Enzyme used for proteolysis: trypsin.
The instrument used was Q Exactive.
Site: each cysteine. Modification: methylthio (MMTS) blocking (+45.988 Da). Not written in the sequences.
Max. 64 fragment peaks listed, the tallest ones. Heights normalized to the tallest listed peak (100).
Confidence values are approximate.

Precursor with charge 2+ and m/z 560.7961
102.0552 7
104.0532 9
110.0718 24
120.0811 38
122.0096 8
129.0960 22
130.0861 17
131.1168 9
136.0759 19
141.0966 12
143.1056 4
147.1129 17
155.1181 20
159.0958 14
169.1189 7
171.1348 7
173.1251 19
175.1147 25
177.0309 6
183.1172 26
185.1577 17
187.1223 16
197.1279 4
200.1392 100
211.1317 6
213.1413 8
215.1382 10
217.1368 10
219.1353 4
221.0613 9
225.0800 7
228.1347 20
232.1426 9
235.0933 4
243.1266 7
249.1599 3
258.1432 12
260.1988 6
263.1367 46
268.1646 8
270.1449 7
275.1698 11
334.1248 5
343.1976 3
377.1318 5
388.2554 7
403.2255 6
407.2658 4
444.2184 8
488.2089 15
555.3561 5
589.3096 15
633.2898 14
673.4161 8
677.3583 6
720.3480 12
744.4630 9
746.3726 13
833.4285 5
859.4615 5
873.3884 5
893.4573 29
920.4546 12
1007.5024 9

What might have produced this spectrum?
NICALATIQK
Confidence: 99%
Other candidates: none

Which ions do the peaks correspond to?
200.1392 = a(2)+; 893.4573 = y(8)+; 228.1347 = b(2)+; 130.0861 = y(1)-NH3+; 147.1129 = y(1)+; 258.1432 = y(2)-NH3+; 275.1698 = y(2)+; 744.4630 = y(7)+; 388.2554 = y(3)+; 334.1248 = internal-ICA; 377.1318 = b(3)+; 343.1976 = internal-TIQ

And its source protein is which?
WD repeat domain phosphoinositide-interacting protein 2 (WIPI2, Q5ZHN3), residues 314 to 323.

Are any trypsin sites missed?
Missed cleavages: none.

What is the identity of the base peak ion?
The peak at m/z 200.1392 is a(2)+: the first 2 residues (NI), charge 1+, minus CO.

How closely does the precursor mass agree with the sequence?
That is an error of -0.3 ppm, since the calculated m/z is 560.7963.